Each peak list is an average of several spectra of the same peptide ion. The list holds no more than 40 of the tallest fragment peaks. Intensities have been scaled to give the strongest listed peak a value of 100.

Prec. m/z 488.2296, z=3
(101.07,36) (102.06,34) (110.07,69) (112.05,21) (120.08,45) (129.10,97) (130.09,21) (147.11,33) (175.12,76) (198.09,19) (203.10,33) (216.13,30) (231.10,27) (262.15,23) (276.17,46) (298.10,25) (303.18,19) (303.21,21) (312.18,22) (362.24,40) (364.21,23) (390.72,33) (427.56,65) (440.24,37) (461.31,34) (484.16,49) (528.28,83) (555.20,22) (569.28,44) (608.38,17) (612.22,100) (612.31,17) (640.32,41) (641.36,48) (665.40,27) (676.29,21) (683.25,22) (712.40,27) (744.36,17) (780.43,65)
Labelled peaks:
147.11 y1
362.24 y3
461.31 y4
608.38 y5
665.40 y6
780.43 y7
390.72 y7++
298.10 b2
484.16 b4
555.20 b5
612.22 b6
683.25 b7
129.10 y1-H2O
130.09 y1-NH3
110.07 H immonium
120.08 F immonium
Putative IDs:
  HC[Carbamidomethyl]ADAGAN[Deamidated]GFVSKK (99%)
Monoisotopic mass: 1461.6671 Da; Bond coverage: 10 of 13; Protein: DNA-binding transcriptional activator EvgA (evgA, P0ACZ4); Residues: 90-103

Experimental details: The biological material was derived from Escherichia coli. The technique used to fragment the peptides was HCD.